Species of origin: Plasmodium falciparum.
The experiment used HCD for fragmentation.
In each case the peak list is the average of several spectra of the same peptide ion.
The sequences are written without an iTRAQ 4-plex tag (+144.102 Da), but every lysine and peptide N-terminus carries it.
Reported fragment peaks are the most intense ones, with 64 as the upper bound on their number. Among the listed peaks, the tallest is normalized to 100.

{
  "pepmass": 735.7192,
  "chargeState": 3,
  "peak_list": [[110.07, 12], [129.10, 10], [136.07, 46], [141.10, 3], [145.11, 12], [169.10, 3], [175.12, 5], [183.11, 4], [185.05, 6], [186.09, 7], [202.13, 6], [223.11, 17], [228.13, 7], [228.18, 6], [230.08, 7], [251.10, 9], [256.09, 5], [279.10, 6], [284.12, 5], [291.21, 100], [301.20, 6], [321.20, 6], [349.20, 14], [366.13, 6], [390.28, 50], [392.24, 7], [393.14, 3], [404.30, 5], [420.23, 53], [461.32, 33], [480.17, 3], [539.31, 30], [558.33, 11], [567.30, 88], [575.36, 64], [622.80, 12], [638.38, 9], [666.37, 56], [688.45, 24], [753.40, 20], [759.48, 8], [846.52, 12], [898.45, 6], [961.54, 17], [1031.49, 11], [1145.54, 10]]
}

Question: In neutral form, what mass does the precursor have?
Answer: 2204.136 Da. Working: subtract the proton mass 1.00728 from the m/z, then multiply by 3.

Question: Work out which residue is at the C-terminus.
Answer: Lysine, written K.

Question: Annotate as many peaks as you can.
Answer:
291.21: y(1)
390.28: y(2)
461.32: y(3)
575.36: y(4)
688.45: y(5)
759.48: y(6)
846.52: y(7)
961.54: y(8)
202.13: b(1)
349.20: b(2)
420.23: b(3)
567.30: b(4)
666.37: b(5)
753.40: b(6)
1031.49: b(8)
1145.54: b(9)
558.33: y(4)-NH3
898.45: b(7)-H2O
321.20: a(2)
392.24: a(3)
539.31: a(4)
638.38: a(5)
186.09: NA internal
223.11: SY-CO internal
228.13: IN internal
230.08: DN internal
251.10: SY internal
279.10: YD internal
366.13: SYD internal
393.14: YDN internal
480.17: SYDN internal
136.07: immonium Y
145.11: intact tag

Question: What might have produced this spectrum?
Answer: GFAFVSYDNVDSAINAVK, probability 99%